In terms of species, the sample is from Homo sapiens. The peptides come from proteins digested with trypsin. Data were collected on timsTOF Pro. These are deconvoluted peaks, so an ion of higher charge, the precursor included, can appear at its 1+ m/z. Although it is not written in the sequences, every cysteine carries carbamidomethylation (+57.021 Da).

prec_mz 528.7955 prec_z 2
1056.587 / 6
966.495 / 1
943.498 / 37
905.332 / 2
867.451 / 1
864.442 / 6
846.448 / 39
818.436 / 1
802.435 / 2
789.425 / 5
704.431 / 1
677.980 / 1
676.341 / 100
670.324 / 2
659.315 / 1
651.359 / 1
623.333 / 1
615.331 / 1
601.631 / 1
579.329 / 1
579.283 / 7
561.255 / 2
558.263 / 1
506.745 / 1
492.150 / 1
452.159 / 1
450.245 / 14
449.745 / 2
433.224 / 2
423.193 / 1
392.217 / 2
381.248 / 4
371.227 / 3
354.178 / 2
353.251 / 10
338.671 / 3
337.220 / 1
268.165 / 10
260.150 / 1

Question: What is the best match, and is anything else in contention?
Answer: LPGLPEGAFR
Confidence: 99%

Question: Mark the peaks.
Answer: 268.165 -> b3+, 338.671 -> y6++, 353.251 -> a4+, 381.248 -> b4+, 433.224 -> y4-NH3+, 450.245 -> y4+, 579.283 -> y5+, 659.315 -> y6-NH3+, 676.341 -> y6+, 789.425 -> y7+, 846.448 -> y8+, 943.498 -> y9+, 1056.587 -> p+